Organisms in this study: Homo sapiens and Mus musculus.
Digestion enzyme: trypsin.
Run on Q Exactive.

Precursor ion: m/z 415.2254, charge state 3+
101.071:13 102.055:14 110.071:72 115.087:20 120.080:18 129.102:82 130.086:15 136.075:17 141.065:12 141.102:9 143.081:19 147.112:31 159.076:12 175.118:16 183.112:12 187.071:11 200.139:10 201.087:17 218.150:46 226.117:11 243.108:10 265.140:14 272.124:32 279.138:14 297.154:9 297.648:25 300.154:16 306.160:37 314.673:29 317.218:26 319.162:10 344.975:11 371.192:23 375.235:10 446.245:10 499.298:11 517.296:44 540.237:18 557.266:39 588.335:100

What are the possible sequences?
#1 ADKNQVAAEVAK (99%)

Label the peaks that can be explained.
588.335 → y6
129.102 → y1-18
218.150 → y2
517.296 → y5
557.266 → b5
272.124 → int(AAE)
147.112 → y1
317.218 → y3
371.192 → int(VAAE)
540.237 → b5-17
300.154 → int(AEV)
130.086 → y1-17
279.138 → b5(2+)
102.055 → E immonium
101.071 → Q immonium
159.076 → a2
187.071 → b2
200.139 → y2-18
297.154 → b3-18

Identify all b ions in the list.
b2 and b5.

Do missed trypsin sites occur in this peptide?
Uncut after K3; total 1.

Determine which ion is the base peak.
m/z 588.335 represents y6, namely the last 6 residues (AAEVAK), charge 1+.

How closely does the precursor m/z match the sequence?
The m/z should be 415.2262 in theory, so the error is -2.0 ppm.